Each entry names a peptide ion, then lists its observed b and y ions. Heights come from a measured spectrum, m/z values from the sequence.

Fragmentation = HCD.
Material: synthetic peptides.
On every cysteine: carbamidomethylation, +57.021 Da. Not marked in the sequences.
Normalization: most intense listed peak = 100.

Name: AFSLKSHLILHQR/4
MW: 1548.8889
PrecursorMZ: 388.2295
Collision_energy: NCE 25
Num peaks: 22
175.12 24 y1
219.11 12 b2
220.62 9 y3++
277.16 6 y4++
303.18 10 y2
306.19 2 y7+++
333.71 12 y5++
377.90 11 y9+++
390.25 12 y6++
415.59 12 y10+++
440.24 24 y3
444.60 100 y11+++
458.78 6 y7++
493.62 32 y12+++
499.30 3 b9++
502.29 27 y8++
553.32 47 y4
566.34 50 y9++
622.88 6 y10++
666.40 37 y5
779.49 10 y6
916.55 2 y7

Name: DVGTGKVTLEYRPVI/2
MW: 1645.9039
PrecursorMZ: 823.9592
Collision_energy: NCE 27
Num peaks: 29
132.10 2 y1
215.10 17 b2
272.12 15 b3
328.22 25 y3
373.17 23 b4
430.19 11 b5
484.32 19 y4
558.29 24 b6
609.37 19 y10++
637.88 22 y11++
647.39 61 y5
657.36 61 b7
660.35 34 b12++
688.40 25 y12++
708.88 3 b13++
716.91 97 y13++
758.40 50 b8
766.45 91 y14++
776.43 43 y6
871.49 13 b9
889.51 32 y7
990.56 100 y8
1000.53 19 b10
1089.63 71 y9
1163.59 4 b11
1217.73 7 y10
1274.75 17 y11
1319.70 8 b12
1432.82 4 y13

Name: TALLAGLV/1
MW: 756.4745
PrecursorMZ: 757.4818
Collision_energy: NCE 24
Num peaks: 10
173.09 1 b2
286.18 19 b3
288.19 1 y3
359.23 8 y4
399.26 23 b4
470.30 41 b5
472.31 14 y5
527.32 59 b6
585.40 9 y6
640.40 100 b7

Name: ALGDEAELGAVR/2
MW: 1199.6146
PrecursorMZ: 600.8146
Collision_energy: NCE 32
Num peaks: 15
175.12 7 y1
185.13 23 b2
242.15 5 b3
274.19 3 y2
345.22 3 y3
357.18 4 b4
402.25 23 y4
486.22 2 b5
515.33 22 y5
644.37 24 y6
715.41 38 y7
844.45 26 y8
959.48 15 y9
1016.50 100 y10
1129.58 1 y11

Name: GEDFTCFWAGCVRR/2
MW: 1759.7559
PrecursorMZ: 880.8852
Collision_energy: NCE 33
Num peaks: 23
175.12 23 y1
187.07 6 b2
302.10 20 b3
449.17 3 b4
452.73 3 y7++
526.27 6 y8++
550.21 5 b5
606.28 7 y9++
647.34 3 y5
656.81 7 y10++
710.24 3 b6
718.38 6 y6
730.34 100 y11++
787.85 26 y12++
852.37 2 y13++
857.31 4 b7
904.46 4 y7
1043.39 1 b8
1051.53 2 y8
1114.43 2 b9
1211.56 2 y9
1312.60 2 y10
1586.65 6 b13

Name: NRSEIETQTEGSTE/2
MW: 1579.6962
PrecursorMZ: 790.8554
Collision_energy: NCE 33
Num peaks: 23
148.06 39 y1
249.11 100 y2
271.15 10 b2
336.14 10 y3
358.18 3 b3
393.16 7 y4
415.70 8 b7++
479.73 5 b8++
487.23 36 b4
522.20 9 y5
530.26 18 b9++
594.78 2 b10++
600.31 49 b5
623.25 13 y6
729.35 76 b6
751.31 2 y7
830.40 32 b7
852.36 2 y8
958.46 54 b8
1059.51 24 b9
1188.55 44 b10
1245.57 31 b11
1332.60 20 b12